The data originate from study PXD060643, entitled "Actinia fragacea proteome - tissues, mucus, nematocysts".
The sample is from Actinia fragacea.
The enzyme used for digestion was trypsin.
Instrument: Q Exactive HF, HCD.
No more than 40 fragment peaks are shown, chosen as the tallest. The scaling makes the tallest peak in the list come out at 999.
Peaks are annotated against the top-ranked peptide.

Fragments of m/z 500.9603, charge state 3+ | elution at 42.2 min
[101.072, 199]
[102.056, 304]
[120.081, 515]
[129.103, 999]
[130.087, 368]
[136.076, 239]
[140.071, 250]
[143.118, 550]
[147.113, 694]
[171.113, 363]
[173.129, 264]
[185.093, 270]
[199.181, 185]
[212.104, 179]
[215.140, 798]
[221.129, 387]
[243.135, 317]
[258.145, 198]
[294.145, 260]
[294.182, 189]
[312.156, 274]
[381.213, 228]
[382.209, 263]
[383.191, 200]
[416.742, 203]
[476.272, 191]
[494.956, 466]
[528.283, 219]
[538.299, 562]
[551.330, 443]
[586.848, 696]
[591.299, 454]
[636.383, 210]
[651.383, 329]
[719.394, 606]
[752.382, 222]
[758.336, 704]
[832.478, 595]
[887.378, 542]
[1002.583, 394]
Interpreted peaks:
  147.11 y1 +K
  476.27 y4 +VTE
  591.30 y5 +D
  719.39 y6 +K
  832.48 y7 +I
  416.74 y7(2+)
  1002.58 y9 +GI
  551.33 y10(2+) +V
  586.85 y11(2+) +A
  636.38 y12(2+) +V
  129.10 y1-H2O
  130.09 y1-NH3
  258.15 y2-H2O
  212.10 b2-H2O
  312.16 b3-NH3
  382.21 b4-H2O
  383.19 b4-NH3
  538.30 b6-H2O
  651.38 b7-H2O
  101.07 a1
  494.96 precursor-H2O(3+)
  143.12 internal-VA-CO
  171.11 internal-VA
  102.06 imm E
Best candidate: QTVAVGIIKDVTEK
How sure: 0.99
Modifications: none
Chemical formula: C66H117N17O22
Calculated mass: 1499.8559 Da
Precursor error: +2.1 ppm
Backbone bonds with an ion: 9 of 13
Precursor neutral mass: 1499.859 Da
Residues whose order the peaks leave open: Q1-T2, G6-I7, V11-E13